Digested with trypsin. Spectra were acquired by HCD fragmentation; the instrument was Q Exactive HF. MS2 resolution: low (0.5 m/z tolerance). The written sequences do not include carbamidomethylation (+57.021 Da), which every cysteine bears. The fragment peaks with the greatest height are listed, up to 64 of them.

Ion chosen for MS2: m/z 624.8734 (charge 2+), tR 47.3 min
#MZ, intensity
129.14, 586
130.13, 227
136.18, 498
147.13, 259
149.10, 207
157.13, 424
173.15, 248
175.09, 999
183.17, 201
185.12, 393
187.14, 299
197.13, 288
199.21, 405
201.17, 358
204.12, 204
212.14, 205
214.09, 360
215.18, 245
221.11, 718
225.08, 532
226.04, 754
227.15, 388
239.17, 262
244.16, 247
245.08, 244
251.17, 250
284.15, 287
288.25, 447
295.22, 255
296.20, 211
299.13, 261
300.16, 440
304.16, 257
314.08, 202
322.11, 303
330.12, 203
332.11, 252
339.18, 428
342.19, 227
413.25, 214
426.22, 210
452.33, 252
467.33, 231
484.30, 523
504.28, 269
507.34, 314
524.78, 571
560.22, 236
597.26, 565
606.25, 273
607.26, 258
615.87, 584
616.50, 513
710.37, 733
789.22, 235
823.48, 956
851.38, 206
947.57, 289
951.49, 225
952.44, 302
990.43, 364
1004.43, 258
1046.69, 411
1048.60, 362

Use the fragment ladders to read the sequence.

The uncharged mass of the precursor at m/z 624.8734 (2+) is 1247.732 Da.

y ladder, starting at 19.018 for water plus a proton, read from the C-terminus:
y1 175.09: +156.07 = R
y3 413.25: +238.16 = perhaps H + T (order unknown)
y4 484.30: +71.05 = A
y5 597.26: +112.96 = L/I
y6 710.37: +113.11 = L/I
y7 823.48: +113.11 = L/I
y8 951.49: +128.01 = K/Q
y9 1048.60: +97.11 = P
From the last y ion to the intact peptide (MH+): 200.14 = perhaps A + E, or L/I + S, or T + V (order unknown)

b series, N-terminal residue first, counted from a proton (1.007):
b2 201.17: +200.16 = perhaps A + E, or L/I + S, or T + V (order unknown)
b4 426.22: +225.05 = perhaps K/Q + P (order unknown)

Reading, N- to C-terminus: [200.16 Da]P(K/Q)LLLA[238.16 Da]R (unresolved stretches are given as masses). Leu and Ile weigh the same, so both are written L.

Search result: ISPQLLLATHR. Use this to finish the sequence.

200.16: IS, 200.116 by calculation
238.16: TH, 238.107 by calculation
Total: 1247.735 Da calculated, 1247.732 Da from the precursor.

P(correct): 99%
Fragment matches: 157.13 -> y1-H2O; 173.15 -> a2; 175.09 -> y1; 183.17 -> b2-H2O; 201.17 -> b2; 295.22 -> y2-NH3; 299.13 -> y5 2+; 413.25 -> y3; 426.22 -> b4; 484.30 -> y4; 524.78 -> y9 2+; 597.26 -> y5; 615.87 -> precursor-H2O 2+; 710.37 -> y6; 823.48 -> y7; 951.49 -> y8; 1048.60 -> y9